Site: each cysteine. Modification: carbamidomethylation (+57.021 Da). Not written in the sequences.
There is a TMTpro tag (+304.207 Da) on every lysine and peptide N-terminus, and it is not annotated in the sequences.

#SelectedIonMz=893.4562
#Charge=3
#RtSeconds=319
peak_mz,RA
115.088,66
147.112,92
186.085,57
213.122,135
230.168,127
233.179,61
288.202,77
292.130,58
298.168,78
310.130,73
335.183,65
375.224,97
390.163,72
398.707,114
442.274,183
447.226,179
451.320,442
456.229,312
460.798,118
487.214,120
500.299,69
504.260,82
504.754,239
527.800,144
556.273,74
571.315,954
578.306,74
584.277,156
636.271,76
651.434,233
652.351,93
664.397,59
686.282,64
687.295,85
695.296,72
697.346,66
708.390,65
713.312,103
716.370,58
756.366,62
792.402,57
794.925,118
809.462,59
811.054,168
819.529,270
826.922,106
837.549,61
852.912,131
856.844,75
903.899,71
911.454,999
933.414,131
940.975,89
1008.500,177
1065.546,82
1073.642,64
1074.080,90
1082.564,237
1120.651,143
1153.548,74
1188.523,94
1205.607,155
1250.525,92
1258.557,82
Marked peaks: 451.320 (y1 +K); 651.434 (y3 +SL); 442.274 (b1 +H); 571.315 (b2 +E); 911.454 (b5 +PEN); 456.229 (b5 2+); 1008.500 (b6 +P); 504.754 (b6 2+); 819.529 (y5-H2O); 1120.651 (y8-CH4SO); 826.922 (y12-H2O 2+); 447.226 (b5-H2O 2+); 390.163 (internal PYE); 487.214 (internal PPYE); 687.295 (internal PPYEEA); 713.312 (internal PPPYEE)
Shortlist:
- HEPENPPPYEEAM[+15.9949]SVSLK, highly likely
Mods: oxidation on M13
Elemental formula: C106[13C]14H186N24[15N]4O38S
Theoretical neutral mass: 2677.3555 Da
Precursor mass error: -3.2 ppm
Explained intensity: 51%
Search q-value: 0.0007
Source protein: Reticulon-4 (RTN4, Q9NQC3)
Residues: 651-668
Protein's organism: Homo sapiens

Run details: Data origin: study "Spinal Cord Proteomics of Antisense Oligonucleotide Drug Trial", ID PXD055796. The sample analysed here came from Homo sapiens. Conditions of this sample: run type: fraction series; material: spinal cord tissue; extract: high-pH reversed-phase peptide fraction; fraction: 60. Digestion was done with trypsin. Acquired on Orbitrap Astral with HCD.